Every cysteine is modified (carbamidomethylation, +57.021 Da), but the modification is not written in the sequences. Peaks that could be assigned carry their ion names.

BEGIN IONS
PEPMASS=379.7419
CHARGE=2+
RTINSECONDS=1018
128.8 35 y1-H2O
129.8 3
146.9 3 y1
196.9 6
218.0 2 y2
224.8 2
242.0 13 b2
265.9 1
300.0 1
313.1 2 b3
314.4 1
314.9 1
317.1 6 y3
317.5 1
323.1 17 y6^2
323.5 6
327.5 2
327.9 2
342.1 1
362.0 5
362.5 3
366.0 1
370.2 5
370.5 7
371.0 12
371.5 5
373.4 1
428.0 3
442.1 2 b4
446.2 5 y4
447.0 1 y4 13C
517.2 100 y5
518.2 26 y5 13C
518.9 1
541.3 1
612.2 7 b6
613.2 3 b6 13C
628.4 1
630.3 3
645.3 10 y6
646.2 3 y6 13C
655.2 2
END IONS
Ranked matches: {"LKAEVAK": 0.90}
Modified residues: none
Error: -0.7 ppm
Precursor neutral mass: 757.469 Da
Order taken from the database: none

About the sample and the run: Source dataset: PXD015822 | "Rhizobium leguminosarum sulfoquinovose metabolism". The sample was prepared from Rhizobium cf. leguminosarum. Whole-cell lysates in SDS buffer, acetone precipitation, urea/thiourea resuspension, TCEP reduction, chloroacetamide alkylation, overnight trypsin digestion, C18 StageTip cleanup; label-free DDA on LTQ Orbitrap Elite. Experimental condition: material: whole cell lysate; treatment: sulfoquinovose. Digestion protease: trypsin. Precursors were fragmented using CID; instrument: LTQ Orbitrap Elite. Fragment m/z values are accurate only to about 0.5.